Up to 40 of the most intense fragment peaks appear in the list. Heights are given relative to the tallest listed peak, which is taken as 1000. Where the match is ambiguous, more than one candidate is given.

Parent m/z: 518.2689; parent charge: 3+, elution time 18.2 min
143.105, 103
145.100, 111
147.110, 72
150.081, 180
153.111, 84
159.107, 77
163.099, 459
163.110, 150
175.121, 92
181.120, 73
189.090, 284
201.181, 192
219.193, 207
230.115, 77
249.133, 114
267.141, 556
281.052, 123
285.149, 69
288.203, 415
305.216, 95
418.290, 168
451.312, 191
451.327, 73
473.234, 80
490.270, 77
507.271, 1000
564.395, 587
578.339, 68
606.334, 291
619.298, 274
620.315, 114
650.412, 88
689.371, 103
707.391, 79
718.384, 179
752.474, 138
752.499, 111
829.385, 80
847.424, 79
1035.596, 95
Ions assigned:
  175.12 y1
  288.20 y2
  305.22 whole tag
  473.23 y4-NH3
  490.27 y4
  507.27 b2
  578.34 a3
  606.33 b3
  619.30 y5
  689.37 b4-H2O
  707.39 b4
  718.38 y6
Call: [iTRAQ8plex]-SDVTQVESDIR
Match probability: 0.99
Molecular formula: C57[13C]7H109N18[15N]O25 | Theoretical neutral mass: 1551.8047 Da | Precursor mass error: -12.8 ppm | Share of listed intensity explained: 37% | Neutral mass: 1551.785 Da | Order taken from the database: S1-D2, S8-D9

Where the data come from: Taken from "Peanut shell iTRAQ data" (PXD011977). Material from Arachis hypogaea was analysed. Sample conditions: run type: fraction series; material: shell; extract: high-pH reversed-phase peptide fraction; itraq channels: mixed treatment conditions. For digestion, trypsin was used. Mass spectrometer used: TripleTOF 5600.